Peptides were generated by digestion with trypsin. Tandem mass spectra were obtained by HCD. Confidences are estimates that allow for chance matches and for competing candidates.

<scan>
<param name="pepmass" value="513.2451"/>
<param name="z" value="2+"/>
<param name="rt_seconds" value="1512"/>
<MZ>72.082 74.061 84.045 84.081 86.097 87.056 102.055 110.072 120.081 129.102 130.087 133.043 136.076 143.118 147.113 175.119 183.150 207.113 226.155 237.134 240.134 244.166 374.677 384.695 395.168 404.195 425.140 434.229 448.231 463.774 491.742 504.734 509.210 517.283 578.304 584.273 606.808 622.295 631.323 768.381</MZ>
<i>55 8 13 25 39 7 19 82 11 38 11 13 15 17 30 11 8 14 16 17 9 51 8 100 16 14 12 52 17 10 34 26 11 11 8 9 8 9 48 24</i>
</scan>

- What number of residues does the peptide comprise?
  The peptide has 8 residues.

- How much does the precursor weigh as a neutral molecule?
  The value is 1024.476 Da, the product of (m/z − 1.00728) and 2.

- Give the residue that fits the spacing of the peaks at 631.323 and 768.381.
  Subtraction gives 137.058, which matches the residue mass of histidine (H) (137.059).

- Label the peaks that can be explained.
  m/z 147.11: y1
m/z 244.17: y2
m/z 404.20: y3
m/z 517.28: y4
m/z 631.32: y5
m/z 768.38: y6
m/z 384.70: y6++
m/z 434.23: y7++
m/z 395.17: b3
m/z 509.21: b4
m/z 622.30: b5
m/z 129.10: y1-H2O
m/z 130.09: y1-NH3
m/z 226.16: y2-H2O
m/z 504.73: p-NH3++
m/z 237.13: internal VH
m/z 72.08: immonium V
m/z 84.08: immonium K-NH3
m/z 86.10: immonium L/I
m/z 87.06: immonium N
m/z 110.07: immonium H
m/z 133.04: immonium C(cam)

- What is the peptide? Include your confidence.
  [+43.0058]-DVHNLC[+57.0215]PK (confidence 0.99)

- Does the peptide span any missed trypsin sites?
  No.

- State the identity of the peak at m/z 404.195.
  The signal at m/z 404.195 corresponds to y3, namely the last 3 residues (CPK), charge 1+.